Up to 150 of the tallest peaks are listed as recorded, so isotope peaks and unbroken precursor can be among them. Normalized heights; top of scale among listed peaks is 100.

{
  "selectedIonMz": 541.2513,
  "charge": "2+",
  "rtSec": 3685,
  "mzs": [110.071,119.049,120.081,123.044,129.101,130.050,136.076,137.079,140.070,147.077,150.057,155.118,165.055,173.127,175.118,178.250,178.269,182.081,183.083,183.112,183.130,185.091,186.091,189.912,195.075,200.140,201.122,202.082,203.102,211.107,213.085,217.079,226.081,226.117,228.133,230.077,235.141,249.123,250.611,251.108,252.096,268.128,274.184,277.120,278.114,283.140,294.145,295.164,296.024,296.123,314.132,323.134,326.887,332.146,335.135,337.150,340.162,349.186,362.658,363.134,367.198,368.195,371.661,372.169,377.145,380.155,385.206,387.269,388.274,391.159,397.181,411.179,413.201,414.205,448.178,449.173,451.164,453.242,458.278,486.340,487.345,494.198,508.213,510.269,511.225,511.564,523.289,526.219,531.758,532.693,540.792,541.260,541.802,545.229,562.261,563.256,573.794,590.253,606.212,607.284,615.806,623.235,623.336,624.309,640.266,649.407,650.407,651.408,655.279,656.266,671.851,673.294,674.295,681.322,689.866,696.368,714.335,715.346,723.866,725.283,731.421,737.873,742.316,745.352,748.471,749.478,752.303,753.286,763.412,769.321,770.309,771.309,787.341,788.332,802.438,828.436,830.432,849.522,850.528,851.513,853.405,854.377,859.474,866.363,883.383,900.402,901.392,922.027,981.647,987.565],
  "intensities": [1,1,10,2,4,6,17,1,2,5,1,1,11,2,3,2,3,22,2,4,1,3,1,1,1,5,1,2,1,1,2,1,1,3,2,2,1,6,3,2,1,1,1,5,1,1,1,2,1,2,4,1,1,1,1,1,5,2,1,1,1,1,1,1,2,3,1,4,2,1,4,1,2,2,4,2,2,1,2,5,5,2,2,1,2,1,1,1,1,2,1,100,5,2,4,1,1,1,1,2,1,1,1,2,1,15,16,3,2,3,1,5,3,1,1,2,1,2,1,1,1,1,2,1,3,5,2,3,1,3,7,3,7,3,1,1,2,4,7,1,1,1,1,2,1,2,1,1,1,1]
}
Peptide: FENGPQNIY [0.99]
Mods: none; Precursor error: +0.4 ppm; Explained intensity: 24%; Bonds covered: 7 of 8; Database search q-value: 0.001; Observed mass: 1080.488 Da; Order taken from the database: F1-E2
Fragment annotation:
120.08  immonium F
136.08  immonium Y
137.08  immonium Y M+1
182.08  y1
183.08  y1 M+1
249.12  a2
277.12  b2
283.14  internal-GPQ
295.16  y2
340.16  internal-PQN
391.16  b3
397.18  internal-NGPQ
448.18  b4
453.24  internal-PQNI
545.23  b5
655.28  b6-H2O
656.27  b6-NH3
673.29  b6
674.30  b6 M+1
769.32  b7-H2O
770.31  b7-NH3
771.31  b7-NH3 M+1
787.34  b7
883.38  b8-NH3
900.40  b8

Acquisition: The sample was taken from Homo sapiens. Recorded for this sample: clinical group: acute myeloid leukemia; extract: HLA-bound peptides (immunoprecipitation). A protease was not used on the sample before the peptides were measured. Frag. method: HCD.